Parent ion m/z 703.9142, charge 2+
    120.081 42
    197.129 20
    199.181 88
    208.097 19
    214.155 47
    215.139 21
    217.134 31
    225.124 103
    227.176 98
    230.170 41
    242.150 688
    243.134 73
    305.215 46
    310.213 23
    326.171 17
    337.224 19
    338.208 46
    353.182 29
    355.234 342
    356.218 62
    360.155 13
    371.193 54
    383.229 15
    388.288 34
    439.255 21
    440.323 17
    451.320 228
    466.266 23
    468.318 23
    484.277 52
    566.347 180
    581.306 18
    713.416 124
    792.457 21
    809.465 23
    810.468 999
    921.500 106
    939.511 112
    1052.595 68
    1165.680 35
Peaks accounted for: [(451.320, "y1"), (566.347, "y2"), (713.416, "y3"), (810.468, "y4"), (939.511, "y5"), (1052.595, "y6"), (1165.680, "y7"), (242.150, "b2"), (355.234, "b3"), (468.318, "b4"), (792.457, "y4-H2O"), (921.500, "y5-H2O"), (225.124, "b2-NH3"), (337.224, "b3-H2O"), (338.208, "b3-NH3"), (214.155, "a2"), (440.323, "a4"), (199.181, "internal LL-CO"), (215.139, "internal LE-CO"), (227.176, "internal LL"), (243.134, "internal LE"), (356.218, "internal LLE"), (360.155, "internal PFD"), (484.277, "internal QLLE"), (120.081, "Imm-F"), (305.215, "cleaved tag")]
Best hit: LQLLEPFDK[TMTpro]
How sure: confident, 99%
PTMs: a TMTpro tag on K9
Chemical formula: C60[13C]7H108N12[15N]2O18
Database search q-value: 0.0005
From protein: Aconitate hydratase, mitochondrial (Aco2, Q9ER34)
Observed mass: 1405.814 Da
Residues the ladder does not order: L1-Q2

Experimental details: Sample origin: Rattus norvegicus. Young adult (8 weeks) and aged (70 weeks) rats received ethanol or water by gavage every other day ten times, then were tested for spatial memory and behavioral flexibility. Hippocampal proteomes and phosphoproteomes were compared between ethanol- and water-treated rats within each age group using TMTpro multiplexing, with one plex per age group fractionated into many runs. The sample: material: hippocampus; time: young adult (8 weeks old at start); tmt mix: ethanol gavage and water gavage rats; fraction: 2. Proteins were proteolysed with trypsin. The data come from Q Exactive HF.